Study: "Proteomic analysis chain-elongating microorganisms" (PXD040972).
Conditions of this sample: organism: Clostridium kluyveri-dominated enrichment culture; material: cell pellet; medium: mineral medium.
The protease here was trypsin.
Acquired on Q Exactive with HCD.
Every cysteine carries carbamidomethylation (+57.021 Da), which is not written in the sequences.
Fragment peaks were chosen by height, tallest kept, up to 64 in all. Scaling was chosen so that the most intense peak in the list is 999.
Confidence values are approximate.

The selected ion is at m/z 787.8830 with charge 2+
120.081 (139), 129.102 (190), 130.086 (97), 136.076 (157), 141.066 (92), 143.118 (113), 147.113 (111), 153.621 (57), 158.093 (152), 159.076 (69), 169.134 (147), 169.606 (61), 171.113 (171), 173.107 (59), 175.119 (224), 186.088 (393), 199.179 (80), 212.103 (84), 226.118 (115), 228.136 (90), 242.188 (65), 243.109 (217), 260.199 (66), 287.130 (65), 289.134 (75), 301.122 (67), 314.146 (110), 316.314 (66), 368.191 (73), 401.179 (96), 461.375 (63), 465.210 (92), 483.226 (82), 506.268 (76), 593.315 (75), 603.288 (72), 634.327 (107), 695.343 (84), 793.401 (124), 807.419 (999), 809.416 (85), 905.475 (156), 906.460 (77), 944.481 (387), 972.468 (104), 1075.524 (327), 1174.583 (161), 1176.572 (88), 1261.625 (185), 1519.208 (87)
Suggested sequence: NAGASVMHPFGSIMR, 99%
Mods: none
Chemical formula: C67H107N21O19S2
Mass error: +1.3 ppm
Matched intensity: 55%
Order not shown by the fragments: N1-A2, P9-M14
Fragment assignments:
120.081 139 F immonium
129.102 190 ?
130.086 97 ?
136.076 157 ?
141.066 92 internal-AS-18
143.118 113 ?
147.113 111 ?
153.621 57 ?
158.093 152 a2
159.076 69 internal-AS
169.134 147 ?
169.606 61 ?
171.113 171 ?
173.107 59 ?
175.119 224 y1
186.088 393 b2
199.179 80 ?
212.103 84 ?
226.118 115 ?
228.136 90 ?
242.188 65 ?
243.109 217 b3
260.199 66 ?
287.130 65 ?
289.134 75 y2-17
301.122 67 ?
314.146 110 b4
316.314 66 ?
368.191 73 ?
401.179 96 b5
461.375 63 ?
465.210 92 ?
483.226 82 b6-17
506.268 76 ?
593.315 75 ?
603.288 72 ?
634.327 107 ?
695.343 84 y13^2
793.401 124 ?
807.419 999 y7
809.416 85 ?
905.475 156 ?
906.460 77 ?
944.481 387 y8
972.468 104 ?
1075.524 327 y9
1174.583 161 y10
1176.572 88 ?
1261.625 185 y11
1519.208 87 ?
Looks chimeric with: VAGTADGVTGIQMDIK/2 at m/z 788.41, with 147.113 y1, 171.113 b2, 228.136 b3, 260.199 y2, 506.268 y4, 634.327 y5, 905.475 y8